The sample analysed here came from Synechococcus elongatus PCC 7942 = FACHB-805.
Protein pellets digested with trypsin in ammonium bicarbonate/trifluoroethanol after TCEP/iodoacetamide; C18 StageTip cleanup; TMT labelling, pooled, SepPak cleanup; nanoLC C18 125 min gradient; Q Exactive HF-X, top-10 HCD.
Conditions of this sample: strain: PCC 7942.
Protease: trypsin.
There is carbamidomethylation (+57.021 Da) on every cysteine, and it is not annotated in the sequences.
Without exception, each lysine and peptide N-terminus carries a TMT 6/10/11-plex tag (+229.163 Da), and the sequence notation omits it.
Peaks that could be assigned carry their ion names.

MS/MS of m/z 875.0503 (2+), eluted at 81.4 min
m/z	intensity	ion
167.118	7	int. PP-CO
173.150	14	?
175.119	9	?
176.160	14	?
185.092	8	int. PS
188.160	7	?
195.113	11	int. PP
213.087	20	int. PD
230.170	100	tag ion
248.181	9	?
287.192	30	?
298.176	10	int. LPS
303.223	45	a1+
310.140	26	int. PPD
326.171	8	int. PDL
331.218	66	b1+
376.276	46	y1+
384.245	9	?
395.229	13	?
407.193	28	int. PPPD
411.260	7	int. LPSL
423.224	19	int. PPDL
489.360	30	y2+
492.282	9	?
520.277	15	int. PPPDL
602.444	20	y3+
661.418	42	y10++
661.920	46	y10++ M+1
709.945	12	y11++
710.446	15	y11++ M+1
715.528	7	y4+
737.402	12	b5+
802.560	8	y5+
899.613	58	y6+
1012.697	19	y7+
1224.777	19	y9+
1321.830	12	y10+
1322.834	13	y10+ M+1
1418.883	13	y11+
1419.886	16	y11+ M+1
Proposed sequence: TPPPDLPSLLLK (0.99)
Modifications: only the fixed ones
Formula: C77[13C]8H143N15[15N]2O21
Mass error: +0.4 ppm
Share of listed intensity explained: 87%
Bond coverage: 10 of 11
Protein: Putative ATP-dependent Clp protease proteolytic subunit-like (clpR, Q9L4P4)
Protein's organism: Synechococcus elongatus
Precursor neutral mass: 1748.086 Da